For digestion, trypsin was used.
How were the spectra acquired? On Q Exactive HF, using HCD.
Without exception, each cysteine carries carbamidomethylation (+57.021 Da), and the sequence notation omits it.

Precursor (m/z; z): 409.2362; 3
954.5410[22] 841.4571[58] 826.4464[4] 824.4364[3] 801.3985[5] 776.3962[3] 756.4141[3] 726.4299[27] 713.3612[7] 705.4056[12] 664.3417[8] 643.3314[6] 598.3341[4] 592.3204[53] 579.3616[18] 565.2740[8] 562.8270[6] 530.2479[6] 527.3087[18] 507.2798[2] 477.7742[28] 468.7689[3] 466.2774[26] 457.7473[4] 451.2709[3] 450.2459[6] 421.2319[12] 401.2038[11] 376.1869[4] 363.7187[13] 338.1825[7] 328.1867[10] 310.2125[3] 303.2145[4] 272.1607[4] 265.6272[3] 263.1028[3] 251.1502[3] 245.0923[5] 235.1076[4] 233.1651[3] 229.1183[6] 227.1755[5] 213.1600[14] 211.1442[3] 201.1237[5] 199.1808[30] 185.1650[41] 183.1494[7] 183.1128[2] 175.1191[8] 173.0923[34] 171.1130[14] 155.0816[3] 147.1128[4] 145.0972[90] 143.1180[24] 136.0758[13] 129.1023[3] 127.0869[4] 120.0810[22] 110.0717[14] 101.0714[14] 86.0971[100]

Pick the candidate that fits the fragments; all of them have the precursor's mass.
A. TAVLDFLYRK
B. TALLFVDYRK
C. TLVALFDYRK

Choice A, TAVLDFLYRK.

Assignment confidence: firm, 99%
Assignments:
y1	147.1128
y2	303.2145
y3	466.2774
y4	579.3616
y5	726.4299
y5++	363.7187
y6	841.4571
y6++	421.2319
y7	954.5410
y7++	477.7742
y8++	527.3087
y9++	562.8270
b2	173.0923
b3	272.1607
y1-H2O	129.1023
y6-NH3	824.4364
y7-H2O++	468.7689
b2-H2O	155.0816
a2	145.0972
AV-CO internal	143.1180
AV internal	171.1130
VL-CO internal	185.1650
LD-CO internal	201.1237
VL internal	213.1600
LD internal	229.1183
DF-CO internal	235.1076
DF internal	263.1028
VLD internal	328.1867
LDF internal	376.1869
imm L/I	86.0971
imm F	120.0810
imm Y	136.0758